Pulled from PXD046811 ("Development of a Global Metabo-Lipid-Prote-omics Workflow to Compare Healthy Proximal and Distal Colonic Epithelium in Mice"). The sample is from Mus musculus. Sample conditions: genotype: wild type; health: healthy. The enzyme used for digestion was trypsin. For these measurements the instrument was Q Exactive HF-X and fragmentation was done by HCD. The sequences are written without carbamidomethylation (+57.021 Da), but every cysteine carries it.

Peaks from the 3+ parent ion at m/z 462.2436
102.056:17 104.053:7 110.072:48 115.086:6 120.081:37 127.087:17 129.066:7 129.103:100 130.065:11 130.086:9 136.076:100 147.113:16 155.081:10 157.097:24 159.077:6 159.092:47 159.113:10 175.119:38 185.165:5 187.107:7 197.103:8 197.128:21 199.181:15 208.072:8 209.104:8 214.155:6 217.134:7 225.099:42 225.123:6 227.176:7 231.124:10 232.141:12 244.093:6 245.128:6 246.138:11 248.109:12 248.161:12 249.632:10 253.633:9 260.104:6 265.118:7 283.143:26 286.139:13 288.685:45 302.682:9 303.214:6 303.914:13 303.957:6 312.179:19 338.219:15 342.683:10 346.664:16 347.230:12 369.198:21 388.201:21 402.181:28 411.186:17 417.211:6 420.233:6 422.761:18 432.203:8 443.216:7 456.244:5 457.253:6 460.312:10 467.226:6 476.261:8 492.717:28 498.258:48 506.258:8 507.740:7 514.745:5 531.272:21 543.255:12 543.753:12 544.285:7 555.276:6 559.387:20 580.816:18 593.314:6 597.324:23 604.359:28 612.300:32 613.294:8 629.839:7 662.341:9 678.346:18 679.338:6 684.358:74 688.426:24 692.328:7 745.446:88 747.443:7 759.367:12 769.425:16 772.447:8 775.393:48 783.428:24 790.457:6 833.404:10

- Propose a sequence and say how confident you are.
  SHSGLKPFVCPR
Posterior probability: 0.99

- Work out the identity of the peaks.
  y(1) 175.12
y(3) 432.20
y(4) 531.27
y(5) 678.35
y(6) 775.39
y(6)++ 388.20
y(10)++ 580.82
b(2) 225.10
a(2) 197.10
p-H2O+++ 456.24
immonium H 110.07
immonium F 120.08
Probably mixed in: KHAGPIVSVWHR, charge 3, m/z 462.93; its peaks: y(2) 312.18, y(3) 498.26, y(4) 597.32, b(6) 604.36, y(5) 684.36, y(6) 783.43, b(8) 790.46